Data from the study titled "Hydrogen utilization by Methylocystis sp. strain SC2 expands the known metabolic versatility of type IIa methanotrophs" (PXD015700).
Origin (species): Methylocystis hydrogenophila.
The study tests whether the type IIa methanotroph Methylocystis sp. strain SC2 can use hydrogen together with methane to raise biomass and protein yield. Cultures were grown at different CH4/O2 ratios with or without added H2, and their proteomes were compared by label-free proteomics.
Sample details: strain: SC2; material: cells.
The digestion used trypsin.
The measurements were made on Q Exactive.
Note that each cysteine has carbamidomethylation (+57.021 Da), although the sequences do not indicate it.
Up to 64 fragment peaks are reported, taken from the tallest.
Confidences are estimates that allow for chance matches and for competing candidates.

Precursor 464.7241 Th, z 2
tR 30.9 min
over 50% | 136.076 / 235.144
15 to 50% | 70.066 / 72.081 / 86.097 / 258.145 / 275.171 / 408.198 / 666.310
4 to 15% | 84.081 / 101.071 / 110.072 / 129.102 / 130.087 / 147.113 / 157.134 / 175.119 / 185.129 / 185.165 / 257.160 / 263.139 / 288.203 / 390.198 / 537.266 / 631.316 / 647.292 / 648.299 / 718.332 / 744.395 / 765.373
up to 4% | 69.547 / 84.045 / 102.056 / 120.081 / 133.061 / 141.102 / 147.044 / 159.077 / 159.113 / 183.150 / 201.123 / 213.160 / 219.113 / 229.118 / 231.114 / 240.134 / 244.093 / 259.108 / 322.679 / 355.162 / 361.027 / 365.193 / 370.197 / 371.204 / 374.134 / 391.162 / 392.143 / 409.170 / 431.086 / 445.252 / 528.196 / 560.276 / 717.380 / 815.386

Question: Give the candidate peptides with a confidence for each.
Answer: YVEFDQK (secure, 99%)

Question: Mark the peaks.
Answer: 147.113 = y1+ +K, 275.171 = y2+ +Q, 390.198 = y3+ +D, 537.266 = y4+ +F, 666.310 = y5+ +E, 765.373 = y6+ +V, 263.139 = b2+ +YV, 129.102 = y1-H2O+, 130.087 = y1-NH3+, 257.160 = y2-H2O+, 258.145 = y2-NH3+, 648.299 = y5-H2O+, 235.144 = a2+, 201.123 = internal VE-CO, 229.118 = internal VE, 244.093 = internal DQ, 374.134 = internal EFD-H2O, 391.162 = internal FDQ, 392.143 = internal EFD, 72.081 = imm V, 84.045 = imm E-H2O, 84.081 = imm K-NH3, 101.071 = imm Q, 102.056 = imm E, 120.081 = imm F, 136.076 = imm Y

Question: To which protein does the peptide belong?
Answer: Polyhydroxybutyrate depolymerase (F7D13_04210, A0ABX6EFL7, Methylocystis rosea), residues 218 to 224; the same sequence is also encoded elsewhere (other genes: 1).

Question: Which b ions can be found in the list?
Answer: b2.